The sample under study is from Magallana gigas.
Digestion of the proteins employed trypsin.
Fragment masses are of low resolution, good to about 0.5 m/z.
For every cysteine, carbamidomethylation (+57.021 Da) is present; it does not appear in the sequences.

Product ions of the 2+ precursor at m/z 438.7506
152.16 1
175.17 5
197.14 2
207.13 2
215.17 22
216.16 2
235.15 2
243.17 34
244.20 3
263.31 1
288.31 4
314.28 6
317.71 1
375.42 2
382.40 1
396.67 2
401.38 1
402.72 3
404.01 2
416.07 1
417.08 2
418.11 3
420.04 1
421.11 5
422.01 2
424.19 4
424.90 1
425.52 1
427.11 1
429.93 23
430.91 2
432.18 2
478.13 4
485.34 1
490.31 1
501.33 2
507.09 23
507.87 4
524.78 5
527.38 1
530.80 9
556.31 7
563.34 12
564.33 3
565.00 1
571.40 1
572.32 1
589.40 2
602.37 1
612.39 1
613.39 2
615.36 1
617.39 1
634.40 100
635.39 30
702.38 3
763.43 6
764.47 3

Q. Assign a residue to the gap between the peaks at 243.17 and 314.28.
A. The observed gap, 71.11, agrees with the residue mass of alanine (A), 71.04.

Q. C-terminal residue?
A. Arginine (R).

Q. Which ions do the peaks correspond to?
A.
ion	m/z
y(1)+ +R	175.17
y(2)+ +L	288.31
y(4)+ +QF	563.34
y(5)+ +A	634.40
y(6)+ +E	763.43
b(2)+ +LE	243.17
b(3)+ +A	314.28
b(6)+ +QFL	702.38
b(4)-H2O+	424.19
a(2)+	215.17
parent-H2O++	429.93
y(4)+ M+1	564.33
y(5)+ M+1	635.39
y(6)+ M+1	764.47

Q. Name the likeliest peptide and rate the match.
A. LEAQFLR
Confidence: 0.98

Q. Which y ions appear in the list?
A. y1, y2, y4, y5 and y6.